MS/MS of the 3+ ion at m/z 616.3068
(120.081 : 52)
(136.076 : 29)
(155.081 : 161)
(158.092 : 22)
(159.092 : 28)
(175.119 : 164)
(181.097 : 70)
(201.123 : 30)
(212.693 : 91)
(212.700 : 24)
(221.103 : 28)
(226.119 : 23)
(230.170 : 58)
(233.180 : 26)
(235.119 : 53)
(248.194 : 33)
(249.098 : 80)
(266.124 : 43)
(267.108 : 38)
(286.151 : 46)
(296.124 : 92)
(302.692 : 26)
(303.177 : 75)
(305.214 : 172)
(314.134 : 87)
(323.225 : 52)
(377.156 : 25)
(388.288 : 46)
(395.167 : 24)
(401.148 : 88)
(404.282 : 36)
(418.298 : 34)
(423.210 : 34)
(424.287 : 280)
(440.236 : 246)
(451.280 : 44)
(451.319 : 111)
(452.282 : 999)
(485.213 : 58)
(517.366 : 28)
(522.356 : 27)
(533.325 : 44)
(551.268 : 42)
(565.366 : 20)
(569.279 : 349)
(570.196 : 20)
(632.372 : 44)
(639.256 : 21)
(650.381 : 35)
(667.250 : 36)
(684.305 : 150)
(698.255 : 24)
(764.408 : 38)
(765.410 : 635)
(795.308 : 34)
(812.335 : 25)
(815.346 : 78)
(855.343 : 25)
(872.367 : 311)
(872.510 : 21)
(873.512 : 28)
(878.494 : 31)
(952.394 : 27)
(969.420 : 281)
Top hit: (+304.21)-FPTDLPGMDEHQR
Probability: 99%
Not ruled out: none found
Mods: a TMTpro tag on the N-terminus; Elemental formula: C74[13C]7H124N20[15N]2O25S; Precursor error: -1.0 ppm; Protein match: Potassium voltage-gated channel subfamily B member 2 (Kcnb2, Q63099); Protein positions: 633-645; Measured neutral mass: 1845.899 Da
Annotation:
m/z 120.08: imm(F)
m/z 155.08: internal PG
m/z 158.09: y1-NH3+
m/z 175.12: y1+
m/z 249.10: internal EH-H2O
m/z 266.12: internal HQ
m/z 267.11: internal EH
m/z 286.15: y2-NH3+
m/z 296.12: internal PTD-H2O
m/z 303.18: y2+
m/z 305.21: whole tag
m/z 314.13: internal PTD
m/z 377.16: internal EHQ-H2O
m/z 395.17: internal EHQ
m/z 401.15: internal PGMD
m/z 423.21: y3-NH3+
m/z 424.29: a1+
m/z 440.24: y3+
m/z 452.28: b1+
m/z 485.21: y8++
m/z 551.27: y4-H2O+
m/z 569.28: y4+
m/z 632.37: b3-H2O+
m/z 650.38: b3+
m/z 667.25: internal PGMDEH
m/z 684.31: y5+
m/z 765.41: b4+
m/z 815.35: y6+
m/z 855.34: y7-NH3+
m/z 872.37: y7+
m/z 878.49: b5+
m/z 952.39: y8-NH3+
m/z 969.42: y8+

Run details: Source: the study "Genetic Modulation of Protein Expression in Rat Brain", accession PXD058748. In terms of species, the sample is from Rattus norvegicus. The digesting enzyme was trypsin. MS2 spectra: HCD, acquired on Orbitrap Fusion.